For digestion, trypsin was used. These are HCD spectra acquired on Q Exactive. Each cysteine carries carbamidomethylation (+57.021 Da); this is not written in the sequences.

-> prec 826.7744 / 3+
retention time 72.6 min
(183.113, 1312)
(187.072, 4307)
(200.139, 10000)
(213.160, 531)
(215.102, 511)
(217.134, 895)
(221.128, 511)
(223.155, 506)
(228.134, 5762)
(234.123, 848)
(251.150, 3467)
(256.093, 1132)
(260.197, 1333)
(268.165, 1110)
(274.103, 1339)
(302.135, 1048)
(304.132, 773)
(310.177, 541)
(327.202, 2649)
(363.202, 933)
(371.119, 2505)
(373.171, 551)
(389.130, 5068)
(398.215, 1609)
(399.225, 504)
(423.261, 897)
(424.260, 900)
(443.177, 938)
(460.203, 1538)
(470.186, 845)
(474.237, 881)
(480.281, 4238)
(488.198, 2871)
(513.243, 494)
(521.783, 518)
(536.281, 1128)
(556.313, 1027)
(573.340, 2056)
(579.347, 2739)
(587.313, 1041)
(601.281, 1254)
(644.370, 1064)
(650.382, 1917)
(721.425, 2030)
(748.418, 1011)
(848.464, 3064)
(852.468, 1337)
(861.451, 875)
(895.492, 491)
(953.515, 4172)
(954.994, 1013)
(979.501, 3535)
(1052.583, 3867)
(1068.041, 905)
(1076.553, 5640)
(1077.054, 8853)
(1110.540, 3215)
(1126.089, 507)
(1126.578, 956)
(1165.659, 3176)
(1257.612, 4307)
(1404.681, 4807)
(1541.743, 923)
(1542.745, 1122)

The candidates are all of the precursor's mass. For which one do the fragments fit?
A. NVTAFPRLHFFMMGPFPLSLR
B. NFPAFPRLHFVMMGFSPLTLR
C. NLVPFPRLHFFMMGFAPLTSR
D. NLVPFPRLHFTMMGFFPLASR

Candidate C: NLVPFPRLHFFMMGFAPLTSR.

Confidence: 0.99
What each peak is:
200.139	a2
1077.054	y18++ 13C
228.134	b2
1076.553	y18++
1404.681	y12
1257.612	y11
979.501	y9
1110.540	y10
848.464	y8
327.202	b3
573.340	y5
1542.745	y13 13C
644.370	y6
556.313	y5-NH3
363.202	y3
1541.743	y13
1068.041	y18-NH3++
424.260	b4
310.177	b3-NH3
1126.089	y19++
399.225	int(PLTS)